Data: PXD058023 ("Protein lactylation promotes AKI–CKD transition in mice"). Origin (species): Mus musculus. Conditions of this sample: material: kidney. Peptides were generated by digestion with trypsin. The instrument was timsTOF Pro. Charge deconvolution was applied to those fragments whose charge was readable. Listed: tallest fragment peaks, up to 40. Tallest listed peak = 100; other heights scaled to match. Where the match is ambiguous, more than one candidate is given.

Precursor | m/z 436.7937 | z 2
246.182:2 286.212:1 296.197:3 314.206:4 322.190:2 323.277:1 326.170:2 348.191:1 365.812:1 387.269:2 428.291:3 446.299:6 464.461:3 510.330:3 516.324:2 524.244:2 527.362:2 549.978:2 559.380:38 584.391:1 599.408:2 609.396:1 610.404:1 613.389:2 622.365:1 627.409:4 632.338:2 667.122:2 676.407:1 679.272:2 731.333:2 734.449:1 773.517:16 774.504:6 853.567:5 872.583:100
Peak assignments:
246.182  y2
446.299  y4
559.380  y5
773.517  y6
314.206  b2
627.409  b5
428.291  y4-H2O
296.197  b2-H2O
609.396  b5-H2O
286.212  a2
872.583  prec
Candidate sequences:
- VK(+86.04)IVTVK (fairly confident, 90%)
Elemental formula: C41H77N9O11; Calculated monoisotopic mass: 871.5743 Da; Precursor mass error: -1.6 ppm; Intensity explained: 78%; Cleavages seen: 4 of 6; Source protein: Phosphoglucomutase-1 (Pgm1, Q9D0F9); Position in protein: 2-8